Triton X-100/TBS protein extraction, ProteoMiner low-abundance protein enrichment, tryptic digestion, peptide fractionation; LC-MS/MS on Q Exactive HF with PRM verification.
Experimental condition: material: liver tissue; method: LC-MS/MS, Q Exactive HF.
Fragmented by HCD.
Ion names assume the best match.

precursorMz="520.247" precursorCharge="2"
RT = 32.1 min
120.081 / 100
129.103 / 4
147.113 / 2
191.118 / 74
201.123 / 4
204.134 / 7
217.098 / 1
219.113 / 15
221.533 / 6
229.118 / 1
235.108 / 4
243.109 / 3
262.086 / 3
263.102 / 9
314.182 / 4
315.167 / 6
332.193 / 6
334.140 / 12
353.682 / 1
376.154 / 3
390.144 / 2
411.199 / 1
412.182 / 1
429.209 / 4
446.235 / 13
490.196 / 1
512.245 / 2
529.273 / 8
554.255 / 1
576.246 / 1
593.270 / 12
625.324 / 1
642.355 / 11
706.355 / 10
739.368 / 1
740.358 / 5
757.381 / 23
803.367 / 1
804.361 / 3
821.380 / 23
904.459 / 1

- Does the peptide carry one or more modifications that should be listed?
  Yes. Reportable: oxidation on M5.

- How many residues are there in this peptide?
  9 amino acid residues.

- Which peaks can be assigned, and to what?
  120.081 (immonium F), 129.103 (y1-H2O), 147.113 (y1), 191.118 (a2), 201.123 (internal DL-CO), 204.134 (y2), 219.113 (b2), 229.118 (internal DL), 235.108 (internal FD-CO), 243.109 (internal NQ), 262.086 (internal M[Oxidation]N), 263.102 (internal FD), 314.182 (y3-H2O), 315.167 (y3-NH3), 332.193 (y3), 334.140 (b3), 353.682 (y6²⁺), 376.154 (internal DLM[Oxidation]), 390.144 (internal M[Oxidation]NQ), 411.199 (y7²⁺), 429.209 (b4-H2O), 446.235 (y4), 490.196 (internal DLM[Oxidation]N), 529.273 (y5-CH4SO), 576.246 (b5-H2O), 593.270 (y5), 642.355 (y6-CH4SO), 706.355 (y6), 757.381 (y7-CH4SO), 803.367 (y7-H2O), 804.361 (y7-NH3), 821.380 (y7)

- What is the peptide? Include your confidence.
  {"AFDLM[Oxidation]NQGK": "high"}

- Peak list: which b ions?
  b2 and b3.

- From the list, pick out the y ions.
  y1, y2, y3, y4, y5, y6 and y7.